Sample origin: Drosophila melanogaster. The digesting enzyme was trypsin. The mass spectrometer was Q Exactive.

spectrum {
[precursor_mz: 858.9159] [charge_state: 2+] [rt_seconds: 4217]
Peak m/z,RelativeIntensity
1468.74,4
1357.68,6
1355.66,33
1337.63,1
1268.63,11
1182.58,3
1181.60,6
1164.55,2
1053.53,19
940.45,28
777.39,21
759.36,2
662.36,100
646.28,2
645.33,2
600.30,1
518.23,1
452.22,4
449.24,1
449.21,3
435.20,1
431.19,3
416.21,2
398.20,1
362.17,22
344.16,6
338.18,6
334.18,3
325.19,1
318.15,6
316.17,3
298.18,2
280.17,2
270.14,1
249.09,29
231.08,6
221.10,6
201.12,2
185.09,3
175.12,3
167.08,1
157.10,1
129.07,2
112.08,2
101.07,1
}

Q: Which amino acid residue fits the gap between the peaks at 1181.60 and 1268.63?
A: The gap comes to 87.03. The residue that fits is serine (S), residue mass 87.03.

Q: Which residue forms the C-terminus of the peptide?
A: R (arginine).

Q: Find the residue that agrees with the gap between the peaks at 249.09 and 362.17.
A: The residue mass of leucine or isoleucine (L/I) is 113.08, which matches the gap of 113.08.

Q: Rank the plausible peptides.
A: {"M(+15.99)TISSQLYDPLNYR": "99%"}

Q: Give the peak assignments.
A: 101.07 [imm Q]; 175.12 [y1]; 185.09 [b2-CH4SO]; 201.12 [IS internal]; 221.10 [a2]; 231.08 [b2-H2O]; 249.09 [b2]; 298.18 [b3-CH4SO]; 325.19 [PLN internal]; 334.18 [a3]; 338.18 [y2]; 344.16 [b3-H2O]; 362.17 [b3]; 416.21 [ISSQ internal]; 431.19 [b4-H2O]; 435.20 [y3-NH3]; 449.21 [b4]; 452.22 [y3]; 518.23 [b5-H2O]; 600.30 [b6-CH4SO]; 645.33 [y5-NH3]; 646.28 [b6-H2O]; 662.36 [y5]; 759.36 [b7-H2O]; 777.39 [b7]; 940.45 [b8]; 1053.53 [y8]; 1181.60 [y9]; 1268.63 [y10]; 1355.66 [y11]; 1468.74 [y12]